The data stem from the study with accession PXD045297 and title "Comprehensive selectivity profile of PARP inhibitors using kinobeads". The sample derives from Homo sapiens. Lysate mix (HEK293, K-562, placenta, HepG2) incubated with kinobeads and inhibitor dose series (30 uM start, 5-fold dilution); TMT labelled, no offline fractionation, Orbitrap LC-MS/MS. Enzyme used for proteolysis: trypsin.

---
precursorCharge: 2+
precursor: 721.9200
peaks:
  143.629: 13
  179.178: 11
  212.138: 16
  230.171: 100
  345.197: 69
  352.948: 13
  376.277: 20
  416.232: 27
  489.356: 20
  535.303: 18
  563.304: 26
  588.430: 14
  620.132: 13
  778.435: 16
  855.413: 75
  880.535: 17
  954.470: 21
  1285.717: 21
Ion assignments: 376.277 y1 +K[TMT6plex], 489.356 y2 +L, 588.430 y3 +V, 880.535 y5 +YE, 345.197 b1 +[TMT6plex]-D, 416.232 b2 +A, 563.304 b3 +F, 855.413 b5 +YE, 954.470 b6 +V, 535.303 a3, 230.171 intact tag
Proposed peptide: [TMT6plex]-DAFYEVLK[TMT6plex] (firm)
Modifications: a TMT 6/10/11-plex tag on the N-terminus and a TMT 6/10/11-plex tag on K8
Molecular formula: C63[13C]8H109N11[15N]2O18
Precursor error: +2.2 ppm
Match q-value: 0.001
Protein: Protein FAM83G (FAM83G, A6ND36)
Taxon: Homo sapiens
Stretches of unproven order: Y4-E5